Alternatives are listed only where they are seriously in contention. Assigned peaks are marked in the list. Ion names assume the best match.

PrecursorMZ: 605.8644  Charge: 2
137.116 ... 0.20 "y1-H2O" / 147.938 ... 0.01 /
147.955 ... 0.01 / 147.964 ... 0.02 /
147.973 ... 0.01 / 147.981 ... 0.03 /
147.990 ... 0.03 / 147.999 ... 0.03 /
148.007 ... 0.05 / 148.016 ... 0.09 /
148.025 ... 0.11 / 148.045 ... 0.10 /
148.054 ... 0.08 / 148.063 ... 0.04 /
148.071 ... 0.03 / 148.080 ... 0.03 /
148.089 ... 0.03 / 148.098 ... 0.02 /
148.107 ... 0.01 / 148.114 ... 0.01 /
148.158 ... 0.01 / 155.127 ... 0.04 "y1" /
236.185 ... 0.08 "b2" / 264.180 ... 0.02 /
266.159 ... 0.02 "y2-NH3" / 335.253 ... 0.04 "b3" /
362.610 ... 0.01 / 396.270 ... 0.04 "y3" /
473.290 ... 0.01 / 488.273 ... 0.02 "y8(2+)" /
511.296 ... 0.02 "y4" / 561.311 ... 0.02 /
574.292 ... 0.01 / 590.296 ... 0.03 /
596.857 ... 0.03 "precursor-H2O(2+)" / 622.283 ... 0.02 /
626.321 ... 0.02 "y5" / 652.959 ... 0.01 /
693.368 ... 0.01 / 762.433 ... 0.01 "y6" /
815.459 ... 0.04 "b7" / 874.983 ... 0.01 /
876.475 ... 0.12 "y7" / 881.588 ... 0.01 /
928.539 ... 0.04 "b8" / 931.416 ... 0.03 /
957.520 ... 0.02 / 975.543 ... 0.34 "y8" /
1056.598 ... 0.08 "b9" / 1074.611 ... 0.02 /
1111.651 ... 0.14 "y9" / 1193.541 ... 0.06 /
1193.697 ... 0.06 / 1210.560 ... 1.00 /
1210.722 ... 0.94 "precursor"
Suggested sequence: VK(+8.01)VNK(+8.01)DDIQK(+8.01)
Confidence in the match: very high
Alternatives: -
Formula: C33[13C]18H91N9[15N]6O17; Calculated monoisotopic mass: 1209.7143 Da; Mass error: -0.1 ppm; Intensity explained: 52%; Bond coverage: 9 of 9; Protein match: Myosin-9 (MYH9, P35579); Residues: 65-74; Protein's organism: Homo sapiens; Measured neutral mass: 1209.714 Da; Residues the ladder does not order: none

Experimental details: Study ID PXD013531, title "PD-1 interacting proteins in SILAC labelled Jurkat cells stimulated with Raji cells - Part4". Organism: Homo sapiens. Sample details: strain: Jurkat T cells with heavy-labelled Raji B cells; material: PD-1-OST affinity-purified complexes from cell lysate; extract: Strep-Tactin affinity purification. The digestion used trypsin. Instrument used: Orbitrap Fusion Lumos. Fragment m/z values are singly charged equivalents where a charge could be assigned, and as recorded otherwise.